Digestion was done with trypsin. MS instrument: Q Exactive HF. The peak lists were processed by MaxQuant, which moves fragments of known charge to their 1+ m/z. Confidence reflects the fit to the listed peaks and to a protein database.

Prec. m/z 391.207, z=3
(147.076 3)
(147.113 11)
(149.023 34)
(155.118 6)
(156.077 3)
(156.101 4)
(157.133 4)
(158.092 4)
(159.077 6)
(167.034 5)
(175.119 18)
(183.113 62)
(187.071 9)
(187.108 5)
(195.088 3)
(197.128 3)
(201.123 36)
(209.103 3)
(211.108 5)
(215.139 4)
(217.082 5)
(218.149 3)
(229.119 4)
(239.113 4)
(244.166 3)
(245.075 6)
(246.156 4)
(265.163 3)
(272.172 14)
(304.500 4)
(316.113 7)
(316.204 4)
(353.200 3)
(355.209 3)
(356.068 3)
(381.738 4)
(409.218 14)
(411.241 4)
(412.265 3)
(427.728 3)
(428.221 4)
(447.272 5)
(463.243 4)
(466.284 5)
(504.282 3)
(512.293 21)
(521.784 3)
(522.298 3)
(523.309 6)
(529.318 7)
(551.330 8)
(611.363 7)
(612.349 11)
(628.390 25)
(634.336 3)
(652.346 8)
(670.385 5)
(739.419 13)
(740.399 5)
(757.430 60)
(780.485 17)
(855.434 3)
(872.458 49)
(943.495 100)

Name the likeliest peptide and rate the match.
EVADEVTRPR
Estimated confidence: near certain
Also possible: none

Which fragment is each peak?
158.092 (y1-NH3); 159.077 (int. AD-CO); 175.119 (y1); 187.071 (int. AD); 201.123 (a2); 211.108 (b2-H2O); 217.082 (int. DE-CO); 229.119 (b2); 245.075 (int. DE); 265.163 (y4^2); 272.172 (y2); 316.113 (int. ADE); 355.209 (int. TRP); 411.241 (y3-NH3); 427.728 (y7-H2O^2); 428.221 (y7-NH3^2); 463.243 (y8-H2O^2); 512.293 (y4-NH3); 521.784 (y9^2); 529.318 (y4); 611.363 (y5-NH3); 628.390 (y5); 739.419 (y6-H2O); 740.399 (y6-NH3); 757.430 (y6); 855.434 (y7-NH3); 872.458 (y7); 943.495 (y8)

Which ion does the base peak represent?
The peak at m/z 943.495 belongs to y8, i.e. the last 8 residues (ADEVTRPR), charge 1+.

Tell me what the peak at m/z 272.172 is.
The peak at m/z 272.172 is y2: the last 2 residues (PR), charge 1+.

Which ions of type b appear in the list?
b2.

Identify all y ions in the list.
y1, y2, y4, y5, y6, y7, y8 and y9.